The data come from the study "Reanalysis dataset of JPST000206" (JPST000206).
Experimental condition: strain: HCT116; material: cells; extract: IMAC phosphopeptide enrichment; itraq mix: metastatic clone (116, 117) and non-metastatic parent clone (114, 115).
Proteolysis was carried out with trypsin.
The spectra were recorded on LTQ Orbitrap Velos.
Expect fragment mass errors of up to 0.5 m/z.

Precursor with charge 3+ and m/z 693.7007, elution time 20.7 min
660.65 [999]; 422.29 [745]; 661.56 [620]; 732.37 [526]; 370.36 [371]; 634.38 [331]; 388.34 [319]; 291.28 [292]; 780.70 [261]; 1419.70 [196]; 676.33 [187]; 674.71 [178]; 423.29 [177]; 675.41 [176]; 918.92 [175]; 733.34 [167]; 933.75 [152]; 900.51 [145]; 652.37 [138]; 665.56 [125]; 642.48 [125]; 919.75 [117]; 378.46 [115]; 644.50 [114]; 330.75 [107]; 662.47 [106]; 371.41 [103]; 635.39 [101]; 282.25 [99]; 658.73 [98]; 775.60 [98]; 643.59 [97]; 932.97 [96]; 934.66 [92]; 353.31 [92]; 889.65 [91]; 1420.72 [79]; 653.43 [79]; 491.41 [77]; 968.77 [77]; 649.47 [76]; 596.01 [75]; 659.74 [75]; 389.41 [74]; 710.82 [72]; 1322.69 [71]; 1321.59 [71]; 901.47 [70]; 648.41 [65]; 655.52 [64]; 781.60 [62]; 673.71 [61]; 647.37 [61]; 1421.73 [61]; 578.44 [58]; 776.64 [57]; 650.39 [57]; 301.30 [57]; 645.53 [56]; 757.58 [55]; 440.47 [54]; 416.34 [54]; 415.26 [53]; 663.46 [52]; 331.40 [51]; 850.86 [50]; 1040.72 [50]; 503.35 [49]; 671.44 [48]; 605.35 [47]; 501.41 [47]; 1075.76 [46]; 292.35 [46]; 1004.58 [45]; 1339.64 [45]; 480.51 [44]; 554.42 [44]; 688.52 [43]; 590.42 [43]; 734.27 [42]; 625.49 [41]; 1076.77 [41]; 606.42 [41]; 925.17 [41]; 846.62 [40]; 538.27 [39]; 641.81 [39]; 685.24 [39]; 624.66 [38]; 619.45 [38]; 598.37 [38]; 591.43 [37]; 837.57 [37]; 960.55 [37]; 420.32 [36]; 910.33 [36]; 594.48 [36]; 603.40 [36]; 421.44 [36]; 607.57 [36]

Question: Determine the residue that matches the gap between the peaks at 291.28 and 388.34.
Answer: The gap comes to 97.06. The residue that fits is proline (P), residue mass 97.05.

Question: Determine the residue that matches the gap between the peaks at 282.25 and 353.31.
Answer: The step is 71.06; alanine (A) has residue mass 71.04 and matches it.

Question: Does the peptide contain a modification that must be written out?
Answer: Yes. Present: an iTRAQ 4-plex tag on the N-terminus, phosphorylation on S3, an iTRAQ 4-plex tag on K6, an iTRAQ 4-plex tag on K10 and an iTRAQ 4-plex tag on K12.

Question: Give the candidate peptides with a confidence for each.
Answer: [+144.1021]-HAS[+79.9663]PDK[+144.1021]WNDK[+144.1021]PK[+144.1021]
Conf.: 99%
Competing matches: nothing close

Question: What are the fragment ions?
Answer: {"b1": 282.25, "y1": 291.28, "y3^2+": 330.75, "b2": 353.31, "y2-H2O": 370.36, "y2-H2O M+1": 371.41, "y2": 388.34, "y2 M+1": 389.41, "b3-H3PO4": 422.29, "b3-H3PO4 M+1": 423.29, "b7^2+": 596.01, "b5-H3PO4": 634.38, "b5-H3PO4 M+1": 635.39, "y3-H2O": 642.48, "y3": 660.65, "y7-H2O^2+": 665.56, "y7^2+": 674.71, "b5": 732.37, "b5 M+1": 733.34, "y4-H2O": 757.58, "y4": 775.60, "y4 M+1": 776.64, "y9^2+": 780.70, "y5": 889.65, "b6": 1004.58, "y6": 1075.76, "b9": 1419.70, "b9 M+1": 1420.72}

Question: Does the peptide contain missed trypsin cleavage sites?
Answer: Missed cleavage count: 1; located after K6.